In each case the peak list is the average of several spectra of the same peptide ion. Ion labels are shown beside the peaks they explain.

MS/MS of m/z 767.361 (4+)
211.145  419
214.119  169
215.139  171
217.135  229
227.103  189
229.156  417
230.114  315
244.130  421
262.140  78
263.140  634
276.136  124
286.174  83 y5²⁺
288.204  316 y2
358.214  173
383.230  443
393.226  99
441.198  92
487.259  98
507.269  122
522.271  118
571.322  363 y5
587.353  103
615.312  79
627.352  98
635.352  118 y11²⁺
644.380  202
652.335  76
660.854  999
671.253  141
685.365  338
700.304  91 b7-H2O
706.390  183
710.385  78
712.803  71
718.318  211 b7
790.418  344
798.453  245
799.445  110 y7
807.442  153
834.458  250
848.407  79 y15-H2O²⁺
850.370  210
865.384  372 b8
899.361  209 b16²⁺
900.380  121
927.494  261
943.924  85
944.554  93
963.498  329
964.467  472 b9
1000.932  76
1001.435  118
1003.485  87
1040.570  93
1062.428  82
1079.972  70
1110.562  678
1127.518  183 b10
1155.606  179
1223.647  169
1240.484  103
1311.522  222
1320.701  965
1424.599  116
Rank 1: HTSFSSAFVYPEVDDDIDIEIN(deam)PADLR
Est. probability: 0.90
Monoisotopic mass: 3065.4142 Da
Matched intensity: 18%
Protein match: Peptide chain release factor RF2 (prfB, P07012)
Position in protein: 214-240
Organism: Escherichia coli

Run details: This sample is of Escherichia coli origin. Spectra were acquired by HCD fragmentation.